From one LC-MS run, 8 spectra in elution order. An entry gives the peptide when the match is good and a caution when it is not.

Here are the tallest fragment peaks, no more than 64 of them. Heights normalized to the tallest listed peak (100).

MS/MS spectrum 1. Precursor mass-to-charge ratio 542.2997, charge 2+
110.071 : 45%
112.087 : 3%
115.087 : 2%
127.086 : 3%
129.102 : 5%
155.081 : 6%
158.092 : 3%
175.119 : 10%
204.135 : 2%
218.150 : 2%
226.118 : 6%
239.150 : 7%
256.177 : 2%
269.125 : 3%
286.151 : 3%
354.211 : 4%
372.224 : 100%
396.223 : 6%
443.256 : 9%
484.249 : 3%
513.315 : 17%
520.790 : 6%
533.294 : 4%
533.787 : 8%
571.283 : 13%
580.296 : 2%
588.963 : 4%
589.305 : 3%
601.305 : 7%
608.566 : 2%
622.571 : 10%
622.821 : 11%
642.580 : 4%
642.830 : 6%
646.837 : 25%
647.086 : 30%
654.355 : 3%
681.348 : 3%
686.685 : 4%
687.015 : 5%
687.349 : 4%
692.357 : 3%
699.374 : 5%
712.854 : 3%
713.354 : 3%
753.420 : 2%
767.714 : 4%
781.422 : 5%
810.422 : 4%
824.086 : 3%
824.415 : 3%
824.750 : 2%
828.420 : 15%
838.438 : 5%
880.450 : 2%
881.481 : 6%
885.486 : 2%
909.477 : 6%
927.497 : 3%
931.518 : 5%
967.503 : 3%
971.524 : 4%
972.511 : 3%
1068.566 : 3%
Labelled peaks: y1 +R (175.12); y5 (513.32); y7 +GE (699.37); y8 +E (828.42); b2 +VR (256.18); b5 +EGE (571.28); b7 +PL (781.42); b8 +G (838.44); b9 +A (909.48); y1-NH3 (158.09); y9-NH3 (967.50); y9-NH3^2+ (484.25); b2-NH3 (239.15); a7 (753.42); a9 (881.48); p-H2O^2+ (533.29); p-NH3^2+ (533.79); imm R-NH3 (112.09)
Interpretation: VREGEPLGAR, probability 0.99

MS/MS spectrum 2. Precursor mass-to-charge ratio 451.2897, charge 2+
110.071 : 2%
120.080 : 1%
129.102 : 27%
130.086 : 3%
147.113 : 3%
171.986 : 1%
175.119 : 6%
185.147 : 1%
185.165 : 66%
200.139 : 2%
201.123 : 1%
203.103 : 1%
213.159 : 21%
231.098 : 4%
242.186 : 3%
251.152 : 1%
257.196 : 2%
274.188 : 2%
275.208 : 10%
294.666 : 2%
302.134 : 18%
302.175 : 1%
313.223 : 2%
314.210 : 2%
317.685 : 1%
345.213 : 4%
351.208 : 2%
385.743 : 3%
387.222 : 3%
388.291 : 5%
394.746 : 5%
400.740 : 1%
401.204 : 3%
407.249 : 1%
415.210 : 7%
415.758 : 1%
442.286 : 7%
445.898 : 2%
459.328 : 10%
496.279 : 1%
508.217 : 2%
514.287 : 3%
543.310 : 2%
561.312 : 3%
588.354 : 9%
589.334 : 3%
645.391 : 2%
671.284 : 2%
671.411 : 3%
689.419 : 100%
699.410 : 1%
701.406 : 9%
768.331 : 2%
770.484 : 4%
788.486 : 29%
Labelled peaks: y1 +K (147.11); y2 +K (275.21); y3 +L (388.29); y4 +A (459.33); y6 +TE (689.42); y6^2+ (345.21); y7 +V (788.49); y7^2+ (394.75); b2 +IV (213.16); b3 +T (314.21); b5 +EA (514.29); y1-H2O (129.10); y1-NH3 (130.09); y2-H2O (257.20); y6-H2O (671.41); y7-H2O (770.48); y7-H2O^2+ (385.74); b5-H2O (496.28); a2 (185.17); p-H2O^2+ (442.29); int VT (201.12); int TE-CO (203.10); int TE (231.10); int LK (242.19); int TEA (302.13); int ALK (313.22); int VTEA (401.20)
Interpretation: IVTEALKK, probability 0.99

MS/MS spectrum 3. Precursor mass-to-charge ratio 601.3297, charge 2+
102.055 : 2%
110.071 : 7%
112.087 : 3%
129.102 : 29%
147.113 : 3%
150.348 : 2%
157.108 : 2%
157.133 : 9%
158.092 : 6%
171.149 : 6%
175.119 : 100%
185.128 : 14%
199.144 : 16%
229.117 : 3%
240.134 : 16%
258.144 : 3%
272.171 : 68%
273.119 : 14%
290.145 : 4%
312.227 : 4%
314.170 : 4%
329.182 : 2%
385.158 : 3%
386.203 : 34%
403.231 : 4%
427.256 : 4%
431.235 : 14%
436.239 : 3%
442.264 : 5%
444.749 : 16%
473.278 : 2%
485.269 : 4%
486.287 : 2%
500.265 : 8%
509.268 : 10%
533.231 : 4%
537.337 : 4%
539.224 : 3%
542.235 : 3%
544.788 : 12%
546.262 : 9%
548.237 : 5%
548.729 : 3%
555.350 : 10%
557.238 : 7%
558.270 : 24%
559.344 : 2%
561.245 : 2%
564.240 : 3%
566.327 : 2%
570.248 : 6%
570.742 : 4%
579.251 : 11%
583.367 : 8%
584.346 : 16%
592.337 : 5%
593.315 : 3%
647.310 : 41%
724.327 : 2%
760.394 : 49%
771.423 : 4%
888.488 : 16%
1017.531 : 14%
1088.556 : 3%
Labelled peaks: y1 +R (175.12); y3 +QQ (431.24); y4 +D (546.26); y5 +T (647.31); y6 +L (760.39); y7 +K (888.49); y7^2+ (444.75); y8 +E (1017.53); y8^2+ (509.27); y9^2+ +A (544.79); b2 +LA (185.13); b3 +E (314.17); b4 +K (442.26); b5 +L (555.35); b7 +TD (771.42); y1-H2O (157.11); y1-NH3 (158.09); y7-NH3^2+ (436.24); y8-H2O^2+ (500.27); b5-H2O (537.34); a2 (157.13); int EK-H2O (240.13); int EK (258.14); int AEK (329.18); imm E (102.06); imm R-NH3 (112.09)
Interpretation: LAEKLTDQQR, probability 0.99

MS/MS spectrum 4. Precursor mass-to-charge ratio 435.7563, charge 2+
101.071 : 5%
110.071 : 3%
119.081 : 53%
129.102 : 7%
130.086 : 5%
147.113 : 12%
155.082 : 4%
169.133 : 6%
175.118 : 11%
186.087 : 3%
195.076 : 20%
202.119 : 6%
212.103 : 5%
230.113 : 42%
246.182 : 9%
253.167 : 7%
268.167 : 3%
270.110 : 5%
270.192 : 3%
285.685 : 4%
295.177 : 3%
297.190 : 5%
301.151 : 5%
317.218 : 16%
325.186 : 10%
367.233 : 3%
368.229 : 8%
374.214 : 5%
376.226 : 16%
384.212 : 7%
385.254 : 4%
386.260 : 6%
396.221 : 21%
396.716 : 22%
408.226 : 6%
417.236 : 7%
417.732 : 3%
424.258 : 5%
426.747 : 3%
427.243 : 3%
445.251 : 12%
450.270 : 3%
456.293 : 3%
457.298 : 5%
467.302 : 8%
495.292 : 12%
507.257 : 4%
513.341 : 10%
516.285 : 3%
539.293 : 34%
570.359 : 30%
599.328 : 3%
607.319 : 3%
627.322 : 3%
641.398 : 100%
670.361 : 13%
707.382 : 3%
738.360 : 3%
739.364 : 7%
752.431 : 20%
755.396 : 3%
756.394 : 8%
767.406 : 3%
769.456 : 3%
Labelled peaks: y1 +K (147.11); y2 +V (246.18); y3 +A (317.22); y5 +PV (513.34); y6 +G (570.36); y6^2+ (285.69); y7 +A (641.40); y8 +Q (769.46); b2 +TQ (230.11); b3 +A (301.15); y1-H2O (129.10); y1-NH3 (130.09); y8-NH3 (752.43); b2-H2O (212.10); b7-H2O (607.32); a2 (202.12); p-H2O^2+ (426.75); p-NH3^2+ (427.24); int GP (155.08); int PVA (268.17); int AGPV (325.19); int PVAV (367.23); imm Q (101.07)
Interpretation: TQAGPVAVK, probability 0.99

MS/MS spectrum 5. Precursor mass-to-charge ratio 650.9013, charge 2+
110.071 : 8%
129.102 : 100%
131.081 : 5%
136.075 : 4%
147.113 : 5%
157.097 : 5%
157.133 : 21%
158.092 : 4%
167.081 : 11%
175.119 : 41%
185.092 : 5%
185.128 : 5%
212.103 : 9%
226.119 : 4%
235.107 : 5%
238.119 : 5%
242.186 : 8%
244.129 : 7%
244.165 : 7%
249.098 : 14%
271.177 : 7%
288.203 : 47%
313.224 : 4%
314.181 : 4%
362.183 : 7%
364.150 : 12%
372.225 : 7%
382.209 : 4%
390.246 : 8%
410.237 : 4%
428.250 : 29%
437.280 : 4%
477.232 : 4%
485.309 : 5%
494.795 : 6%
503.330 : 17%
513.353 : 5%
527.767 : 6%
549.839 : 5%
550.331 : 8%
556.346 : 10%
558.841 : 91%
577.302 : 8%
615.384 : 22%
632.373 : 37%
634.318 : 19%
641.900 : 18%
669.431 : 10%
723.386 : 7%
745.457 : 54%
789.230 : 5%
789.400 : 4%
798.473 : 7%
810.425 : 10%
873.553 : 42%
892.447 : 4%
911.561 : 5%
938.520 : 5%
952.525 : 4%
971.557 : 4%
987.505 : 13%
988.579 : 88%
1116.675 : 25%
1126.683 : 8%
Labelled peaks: y1 +R (175.12); y3 +SK (390.25); y4 +L (503.33); y5 +E (632.37); y6 +I (745.46); y7 +K (873.55); y7^2+ (437.28); y8 +D (988.58); y8^2+ (494.80); y9 +K (1116.68); y9^2+ (558.84); y10^2+ +L (615.38); b2 +AL (185.13); b3 +K (313.22); b4 +D (428.25); b5 +K (556.35); b6 +I (669.43); b7 +E (798.47); b8 +L (911.56); b10 +SK (1126.68); y1-NH3 (158.09); y8-NH3 (971.56); y9-H2O^2+ (549.84); y9-NH3^2+ (550.33); b4-H2O (410.24); a2 (157.13); p-H2O^2+ (641.90); int LK (242.19); int KD (244.13); int KDK (372.23); int LKDK (485.31)
Interpretation: ALKDKIELSKR, probability 0.99

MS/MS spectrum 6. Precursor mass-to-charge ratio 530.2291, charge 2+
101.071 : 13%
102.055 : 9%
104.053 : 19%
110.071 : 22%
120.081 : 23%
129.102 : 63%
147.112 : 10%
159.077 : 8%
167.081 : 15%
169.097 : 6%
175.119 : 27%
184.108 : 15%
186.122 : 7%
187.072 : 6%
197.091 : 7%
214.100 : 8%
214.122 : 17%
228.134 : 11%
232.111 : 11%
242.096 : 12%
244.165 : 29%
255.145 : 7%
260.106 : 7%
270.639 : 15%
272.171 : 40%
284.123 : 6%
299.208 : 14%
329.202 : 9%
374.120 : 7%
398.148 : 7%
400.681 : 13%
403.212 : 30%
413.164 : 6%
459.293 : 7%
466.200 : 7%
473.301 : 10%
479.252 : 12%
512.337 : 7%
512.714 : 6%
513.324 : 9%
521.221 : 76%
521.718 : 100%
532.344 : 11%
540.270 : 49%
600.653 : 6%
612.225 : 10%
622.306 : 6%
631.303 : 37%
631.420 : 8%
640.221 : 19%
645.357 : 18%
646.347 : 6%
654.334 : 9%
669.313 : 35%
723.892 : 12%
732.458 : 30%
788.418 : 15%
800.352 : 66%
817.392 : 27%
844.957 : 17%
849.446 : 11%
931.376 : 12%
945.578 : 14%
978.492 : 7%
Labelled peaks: y1 +R (175.12); y2 +P (272.17); y3 +M (403.21); y4 +H (540.27); y4^2+ (270.64); y5 +E (669.31); y6 +M (800.35); y6^2+ (400.68); y7^2+ +M (466.20); b2 +QM (260.11); y2-NH3 (255.15); b2-H2O (242.10); b3-NH3 (374.12); b5-NH3 (640.22); a1 (101.07); a2 (232.11); p-H2O^2+ (521.22); p-NH3^2+ (521.72); int MEH (398.15); imm E (102.06); imm M (104.05); imm H (110.07)
Interpretation: QMMEHMPR, probability 0.99
Another precursor seems to contribute: VNNPGEEGFDASKPK [z=3] - y1 (147.11); y2 (244.17); y4 (459.29); y6 (645.36); y8 (849.45); y9 (978.49)

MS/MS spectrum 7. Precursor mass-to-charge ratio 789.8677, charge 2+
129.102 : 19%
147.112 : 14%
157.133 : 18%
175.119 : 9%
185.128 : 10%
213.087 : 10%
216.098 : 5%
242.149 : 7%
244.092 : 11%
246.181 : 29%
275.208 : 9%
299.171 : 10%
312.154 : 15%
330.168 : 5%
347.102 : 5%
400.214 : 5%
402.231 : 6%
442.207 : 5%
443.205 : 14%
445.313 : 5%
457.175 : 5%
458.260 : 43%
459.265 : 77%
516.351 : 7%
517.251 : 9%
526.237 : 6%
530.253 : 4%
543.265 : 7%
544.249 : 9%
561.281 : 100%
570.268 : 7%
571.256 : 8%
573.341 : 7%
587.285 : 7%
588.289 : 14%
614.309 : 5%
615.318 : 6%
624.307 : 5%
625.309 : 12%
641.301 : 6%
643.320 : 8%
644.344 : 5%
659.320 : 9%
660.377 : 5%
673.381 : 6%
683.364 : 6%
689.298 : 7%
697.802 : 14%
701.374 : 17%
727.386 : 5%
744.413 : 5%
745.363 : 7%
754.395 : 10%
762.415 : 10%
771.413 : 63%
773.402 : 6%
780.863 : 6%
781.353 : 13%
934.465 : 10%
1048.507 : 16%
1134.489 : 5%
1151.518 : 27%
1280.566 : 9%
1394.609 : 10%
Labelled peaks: no ion series assigned
Interpretation: unassigned

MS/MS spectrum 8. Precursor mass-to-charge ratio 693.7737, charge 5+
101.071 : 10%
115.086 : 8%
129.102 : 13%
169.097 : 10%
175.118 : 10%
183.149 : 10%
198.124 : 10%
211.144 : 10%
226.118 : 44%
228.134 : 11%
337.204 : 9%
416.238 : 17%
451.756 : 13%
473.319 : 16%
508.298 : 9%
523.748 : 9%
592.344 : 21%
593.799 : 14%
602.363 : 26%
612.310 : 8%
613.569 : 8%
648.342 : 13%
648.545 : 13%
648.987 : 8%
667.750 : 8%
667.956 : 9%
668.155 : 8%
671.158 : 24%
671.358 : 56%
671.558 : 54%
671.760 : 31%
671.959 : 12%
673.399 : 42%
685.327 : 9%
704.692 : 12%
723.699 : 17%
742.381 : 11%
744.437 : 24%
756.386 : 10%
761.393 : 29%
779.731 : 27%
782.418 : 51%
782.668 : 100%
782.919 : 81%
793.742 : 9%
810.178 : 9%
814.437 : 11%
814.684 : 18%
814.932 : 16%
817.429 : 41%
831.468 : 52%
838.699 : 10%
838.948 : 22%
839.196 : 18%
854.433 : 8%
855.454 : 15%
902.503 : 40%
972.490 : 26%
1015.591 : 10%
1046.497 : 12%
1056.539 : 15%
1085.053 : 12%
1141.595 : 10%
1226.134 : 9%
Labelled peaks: y1 +R (175.12); y4 +AVK (473.32); y5 +E (602.36); y6 +A (673.40); y6^2+ (337.20); y7 +A (744.44); y8 +S (831.47); y8^2+ (416.24); y9 +A (902.50); y9^2+ (451.76); y10 +L (1015.59); y10^2+ (508.30); y12^2+ +PA (592.34); y31^5+ (671.16); b2 +IP (211.14); b20^2+ (1141.60); b20^3+ (761.39); b21^3+ +P (793.74); b22^3+ +A (817.43); y8-NH3 (814.44); a2 (183.15); imm Q (101.07); y31^5+ 13C (671.36); y31^5+ 13C2 (671.56); y31^5+ 13C3 (671.76)
Interpretation: IPQPVIRTDAEAPHRPSTWEPALASAAEAVKR, probability 0.90

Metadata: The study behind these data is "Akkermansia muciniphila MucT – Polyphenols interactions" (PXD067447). Origin (species): Akkermansia muciniphila ATCC BAA-835. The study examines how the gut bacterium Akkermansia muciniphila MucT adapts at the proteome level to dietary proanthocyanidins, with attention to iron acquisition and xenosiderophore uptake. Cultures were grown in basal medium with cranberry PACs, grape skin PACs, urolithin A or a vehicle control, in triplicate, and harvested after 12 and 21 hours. Recorded for this sample: strain: MucT (ATCC BAA-835); material: cells; medium: basal medium; treatment: vehicle control; time: 21 h. Digestion protease: trypsin. Run on Orbitrap Exploris 480, fragmented with HCD.